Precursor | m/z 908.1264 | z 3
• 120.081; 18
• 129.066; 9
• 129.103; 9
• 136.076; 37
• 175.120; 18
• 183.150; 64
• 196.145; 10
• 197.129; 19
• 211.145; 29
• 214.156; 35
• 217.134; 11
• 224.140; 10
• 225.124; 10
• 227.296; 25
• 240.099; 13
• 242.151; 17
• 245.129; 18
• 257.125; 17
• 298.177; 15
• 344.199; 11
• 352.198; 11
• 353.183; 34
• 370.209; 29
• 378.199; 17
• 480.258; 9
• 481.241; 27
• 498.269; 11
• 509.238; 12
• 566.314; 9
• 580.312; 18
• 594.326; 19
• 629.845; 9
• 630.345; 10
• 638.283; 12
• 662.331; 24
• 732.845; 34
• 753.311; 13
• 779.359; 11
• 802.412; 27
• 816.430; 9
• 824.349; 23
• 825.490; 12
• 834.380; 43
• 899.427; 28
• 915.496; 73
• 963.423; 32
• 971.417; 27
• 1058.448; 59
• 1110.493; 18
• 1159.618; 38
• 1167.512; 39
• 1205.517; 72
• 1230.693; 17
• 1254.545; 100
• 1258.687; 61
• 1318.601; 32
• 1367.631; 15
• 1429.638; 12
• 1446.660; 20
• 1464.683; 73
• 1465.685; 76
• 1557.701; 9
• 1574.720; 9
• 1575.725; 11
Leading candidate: VGYNPDK(+28.03)IPFVPISGFEGDNMIER
Assignment confidence: 80%
Measured neutral mass: 2721.357 Da
Matched peaks:
* 175.120 = y1
* 662.331 = y5
* 834.380 = y7
* 963.423 = y8
* 1110.493 = y9
* 1167.512 = y10
* 1254.545 = y11
* 1367.631 = y12
* 1464.683 = y13
* 732.845 = y13++
* 802.412 = b7
* 915.496 = b8
* 1159.618 = b10
* 580.312 = b10++
* 1258.687 = b11
* 629.845 = b11++
* 1446.660 = y13-H2O
* 498.269 = b9-NH3++
* 129.103 = a2
* 1230.693 = a11
* 183.150 = int(IP-CO)
* 197.129 = int(VP)
* 211.145 = int(IP)
* 217.134 = int(PF-CO)
* 245.129 = int(PF)
* 298.177 = int(PIS)
* 344.199 = int(PFV)
* 120.081 = imm(F)
* 136.076 = imm(Y)
* 630.345 = b11++ iso1
* 1465.685 = y13 iso1

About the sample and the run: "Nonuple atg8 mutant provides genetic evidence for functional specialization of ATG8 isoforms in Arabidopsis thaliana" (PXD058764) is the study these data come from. Sample from Arabidopsis thaliana. Sample conditions: strain: Col-0; material: seedlings, 7-day-old; extract: streptavidin pull-down of biotinylated proteins, on-bead trypsin digest. The protease here was trypsin. Peptides were fragmented with HCD and the spectra were recorded on Orbitrap Exploris 480.